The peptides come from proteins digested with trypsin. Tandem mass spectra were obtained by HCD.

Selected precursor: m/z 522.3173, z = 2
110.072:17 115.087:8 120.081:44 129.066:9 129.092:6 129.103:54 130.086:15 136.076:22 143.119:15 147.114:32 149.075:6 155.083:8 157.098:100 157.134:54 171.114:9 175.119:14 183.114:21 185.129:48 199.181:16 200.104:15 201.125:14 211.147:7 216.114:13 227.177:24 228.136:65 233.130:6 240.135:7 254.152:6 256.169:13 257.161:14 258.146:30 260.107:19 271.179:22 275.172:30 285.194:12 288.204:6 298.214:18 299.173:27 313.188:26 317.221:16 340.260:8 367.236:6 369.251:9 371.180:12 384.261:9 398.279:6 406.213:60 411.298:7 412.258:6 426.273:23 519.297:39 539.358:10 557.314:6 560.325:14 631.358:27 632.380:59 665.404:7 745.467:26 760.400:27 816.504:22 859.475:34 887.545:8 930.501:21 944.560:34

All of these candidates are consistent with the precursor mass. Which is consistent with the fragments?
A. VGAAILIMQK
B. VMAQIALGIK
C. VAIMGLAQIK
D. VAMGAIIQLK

A. b and y ions that find a matching peak: 13 for A, 3 for B, 3 for C and 3 for D.

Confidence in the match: very strong, 99%
Peak identities: 147.114: y1; 275.172: y2; 406.213: y3; 519.297: y4; 632.380: y5; 745.467: y6; 816.504: y7; 887.545: y8; 944.560: y9; 157.098: b2; 228.136: b3; 299.173: b4; 412.258: b5; 130.086: y1-17; 257.161: y2-18; 258.146: y2-17; 129.103: a2; 271.179: a4; 384.261: a5; 129.066: internal GA; 157.134: internal AI-28; 185.129: internal AI; 199.181: internal IL-28; 200.104: internal GAA; 227.177: internal IL; 256.169: internal AAI; 260.107: internal MQ; 298.214: internal AIL; 313.188: internal GAAI; 340.260: internal ILI; 369.251: internal AAIL; 411.298: internal AILI